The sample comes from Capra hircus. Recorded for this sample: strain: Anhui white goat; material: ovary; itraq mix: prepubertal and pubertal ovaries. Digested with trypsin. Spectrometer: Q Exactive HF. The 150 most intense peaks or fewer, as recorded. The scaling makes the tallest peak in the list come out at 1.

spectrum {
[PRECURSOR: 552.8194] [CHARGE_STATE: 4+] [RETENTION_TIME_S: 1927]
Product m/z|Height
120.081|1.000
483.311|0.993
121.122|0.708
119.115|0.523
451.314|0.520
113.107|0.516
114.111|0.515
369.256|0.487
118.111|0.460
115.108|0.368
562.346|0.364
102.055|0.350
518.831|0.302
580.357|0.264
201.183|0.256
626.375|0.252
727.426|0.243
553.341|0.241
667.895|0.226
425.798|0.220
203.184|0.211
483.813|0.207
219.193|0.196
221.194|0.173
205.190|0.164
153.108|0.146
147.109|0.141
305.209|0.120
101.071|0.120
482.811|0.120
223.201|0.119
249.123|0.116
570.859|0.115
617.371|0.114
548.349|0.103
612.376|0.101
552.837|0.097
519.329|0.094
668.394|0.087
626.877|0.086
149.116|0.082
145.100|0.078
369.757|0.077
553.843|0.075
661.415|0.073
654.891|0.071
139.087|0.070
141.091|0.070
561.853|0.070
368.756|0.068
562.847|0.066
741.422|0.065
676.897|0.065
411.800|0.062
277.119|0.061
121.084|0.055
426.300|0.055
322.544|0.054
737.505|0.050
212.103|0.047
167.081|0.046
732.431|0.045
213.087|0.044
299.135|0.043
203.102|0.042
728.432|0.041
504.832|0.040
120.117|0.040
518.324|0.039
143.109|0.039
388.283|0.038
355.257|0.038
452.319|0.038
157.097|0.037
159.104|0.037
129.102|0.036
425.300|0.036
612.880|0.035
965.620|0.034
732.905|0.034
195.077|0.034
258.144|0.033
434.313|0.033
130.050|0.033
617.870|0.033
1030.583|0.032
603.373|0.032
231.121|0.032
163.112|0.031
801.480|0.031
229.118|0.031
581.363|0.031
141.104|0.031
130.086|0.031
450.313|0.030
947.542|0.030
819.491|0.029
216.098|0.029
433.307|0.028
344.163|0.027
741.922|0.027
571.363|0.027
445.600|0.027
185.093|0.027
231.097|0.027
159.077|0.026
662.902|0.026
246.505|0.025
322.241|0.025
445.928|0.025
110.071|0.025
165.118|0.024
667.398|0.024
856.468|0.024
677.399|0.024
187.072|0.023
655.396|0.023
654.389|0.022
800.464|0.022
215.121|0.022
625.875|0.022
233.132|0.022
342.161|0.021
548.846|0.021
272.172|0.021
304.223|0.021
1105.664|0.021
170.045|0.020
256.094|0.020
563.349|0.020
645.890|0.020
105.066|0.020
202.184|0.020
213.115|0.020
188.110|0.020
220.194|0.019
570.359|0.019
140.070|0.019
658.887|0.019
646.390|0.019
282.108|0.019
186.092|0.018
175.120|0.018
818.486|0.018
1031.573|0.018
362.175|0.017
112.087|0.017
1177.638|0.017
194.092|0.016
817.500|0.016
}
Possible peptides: {"[iTRAQ8plex]-K[iTRAQ8plex]IDASQTEFEK[iTRAQ8plex]": "99%"}
Modified residues: an iTRAQ 8-plex tag on the N-terminus, an iTRAQ 8-plex tag on K1 and an iTRAQ 8-plex tag on K11
Formula: C77[13C]21H162N23[15N]3O30
Matched intensity: 61%
Bond coverage: 10 of 10
Measured neutral mass: 2207.248 Da
Order not fixed by the main ion series: none
Fragment matches: 101.071 Imm-Q, 102.055 Imm-E, 113.107 reporter, 114.111 reporter, 115.108 reporter, 118.111 reporter, 119.115 reporter, 120.117 reporter, 121.122 reporter, 159.077 internal-AS, 187.072 internal-DA, 203.102 internal-TE-CO, 213.087 internal-TE-H2O, 216.098 internal-SQ, 229.118 internal-ID, 231.097 internal-TE, 249.123 internal-EF-CO, 277.119 internal-EF, 305.209 whole tag, 369.256 b1++, 369.757 b1++ iso1, 425.798 b2++, 426.300 b2++ iso1, 433.307 y1-H2O+, 451.314 y1+, 452.319 y1+ iso1, 483.311 b3++, 483.813 b3++ iso1, 518.831 b4++, 519.329 b4++ iso1, 562.346 b5++, 562.847 b5++ iso1, 563.349 b5++ iso2, 580.357 y2+, 581.363 y2+ iso1, 617.371 b6-H2O++, 617.870 b6-H2O++ iso1, 626.375 b6++, 626.877 b6++ iso1, 667.895 b7-H2O++, 668.394 b7-H2O++ iso1, 676.897 b7++, 677.399 b7++ iso1, 727.426 y3+, 728.432 y3+ iso1, 732.905 b8-NH3++, 737.505 b1+, 741.422 b8++, 741.922 b8++ iso1, 856.468 y4+, 965.620 b3+, 1105.664 b5-H2O+